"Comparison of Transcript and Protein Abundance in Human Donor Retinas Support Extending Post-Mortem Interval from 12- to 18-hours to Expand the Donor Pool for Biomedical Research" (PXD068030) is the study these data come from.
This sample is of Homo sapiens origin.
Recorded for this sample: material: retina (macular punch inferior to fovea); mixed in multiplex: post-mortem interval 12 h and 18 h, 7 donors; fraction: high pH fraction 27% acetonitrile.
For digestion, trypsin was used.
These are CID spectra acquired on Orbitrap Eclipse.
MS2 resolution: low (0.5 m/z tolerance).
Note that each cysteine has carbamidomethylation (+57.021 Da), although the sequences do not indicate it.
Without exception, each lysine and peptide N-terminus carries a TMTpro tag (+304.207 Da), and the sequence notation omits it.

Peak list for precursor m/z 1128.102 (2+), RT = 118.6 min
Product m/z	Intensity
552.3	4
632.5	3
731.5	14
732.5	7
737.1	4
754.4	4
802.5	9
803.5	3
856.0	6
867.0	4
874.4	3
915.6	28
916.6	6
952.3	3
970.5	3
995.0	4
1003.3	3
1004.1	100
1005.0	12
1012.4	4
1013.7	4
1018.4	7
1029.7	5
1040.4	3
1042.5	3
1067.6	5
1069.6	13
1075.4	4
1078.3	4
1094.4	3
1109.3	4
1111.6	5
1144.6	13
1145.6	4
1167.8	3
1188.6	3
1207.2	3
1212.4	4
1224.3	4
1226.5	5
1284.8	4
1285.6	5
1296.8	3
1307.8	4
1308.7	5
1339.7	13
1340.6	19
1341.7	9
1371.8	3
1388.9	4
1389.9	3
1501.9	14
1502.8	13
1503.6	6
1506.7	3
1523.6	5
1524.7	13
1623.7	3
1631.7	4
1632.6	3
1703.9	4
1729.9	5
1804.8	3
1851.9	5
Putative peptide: VDIVAINDPFIDLNYMV
Estimated confidence: confident, 99%
Close rivals: none
Modified residues: only the fixed ones
Formula: C98[13C]7H164N20[15N]2O30S
Monoisotopic mass: 2254.1880 Da
Backbone bonds with an ion: 11 of 16
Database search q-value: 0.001
Protein match: Glyceraldehyde-3-phosphate dehydrogenase (GAPDH, P04406)
Location: 28-44
Protein's organism: Homo sapiens
Observed mass: 2254.189 Da
Specificity: one end was not made by the enzyme
Order not fixed by the main ion series: D2-I3, P9-F10, D12-L13, N14-Y15, M16-V17
Matched peaks:
- 754.4: y6
- 1111.6: y9
- 1226.5: y10
- 1340.6: y11
- 1524.7: y13
- 1623.7: y14
- 1851.9: y16
- 632.5: b3
- 731.5: b4
- 802.5: b5
- 915.6: b6
- 1029.7: b7
- 1144.6: b8
- 1388.9: b10
- 1501.9: b11
- 1729.9: b13
- 1004.1: b15++
- 1506.7: y13-H2O
- 1371.8: b10-NH3
- 732.5: b4 13C
- 803.5: b5 13C
- 916.6: b6 13C
- 1145.6: b8 13C
- 1341.7: y11 13C
- 1389.9: b10 13C
- 1502.8: b11 13C